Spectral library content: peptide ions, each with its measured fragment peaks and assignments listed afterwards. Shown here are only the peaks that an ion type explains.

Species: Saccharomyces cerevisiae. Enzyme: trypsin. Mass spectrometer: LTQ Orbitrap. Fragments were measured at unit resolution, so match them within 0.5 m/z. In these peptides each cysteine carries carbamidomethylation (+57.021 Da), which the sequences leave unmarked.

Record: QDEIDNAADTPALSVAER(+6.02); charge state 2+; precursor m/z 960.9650
559.3|24 <y11-H2O++>
583.3|10 <b5-H2O+>
601.4|7 <b5+>
680.4|13 <y6+>
733.5|22 <y7-H2O+>
751.4|7 <y7+>
758.3|43 <a7+>
768.3|8 <b7-H2O+>
769.2|43 <b7-NH3+>
840.3|16 <b8-NH3+>
848.5|100 <y8+>
949.4|57 <y9+>
951.9|22 <precursor-H2O++>
1055.4|6 <b10-H2O+>
1056.4|48 <b10-NH3+>
1064.6|41 <y10+>
1073.4|15 <b10+>
1135.5|57 <y11+>
1206.6|19 <y12+>
1241.6|5 <b12+>
1320.7|24 <y13+>
1435.7|18 <y14+>
How sure: high

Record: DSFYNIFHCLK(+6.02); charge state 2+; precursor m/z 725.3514
332.2|13 <b3-H2O+>
426.3|23 <y3+>
550.9|29 <y8++>
563.3|34 <y4+>
668.2|49 <y10++>
710.3|100 <y5+>
711.4|57 <y5+ isotope>
716.2|63 <precursor-H2O++>
823.4|28 <y6+>
824.4|8 <y6+ isotope>
920.4|8 <y7-NH3+>
937.6|45 <y7+>
938.6|11 <y7+ isotope>
1024.3|18 <b8+>
1025.4|15 <b8+ isotope>
1100.4|28 <y8+>
1101.6|12 <y8+ isotope>
How sure: high

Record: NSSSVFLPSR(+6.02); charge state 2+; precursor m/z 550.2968
358.2|11 <b4-H2O+>
359.3|87 <b4-NH3+>
478.5|47 <y4+>
605.4|13 <b6-NH3+>
622.5|30 <b6+>
625.6|100 <y5+>
724.4|45 <y6+>
898.6|27 <y8+>
How sure: high

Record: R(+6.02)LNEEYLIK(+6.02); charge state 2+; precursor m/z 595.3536
260.2|19 <b4++>
379.4|8 <y3+>
406.4|12 <b6++>
519.4|28 <b4+>
542.4|43 <y4+>
620.4|5 <a5+>
648.4|77 <b5+>
649.5|7 <b5+ isotope>
671.5|19 <y5+>
811.5|100 <b6+>
812.5|9 <b6+ isotope>
How sure: fairly high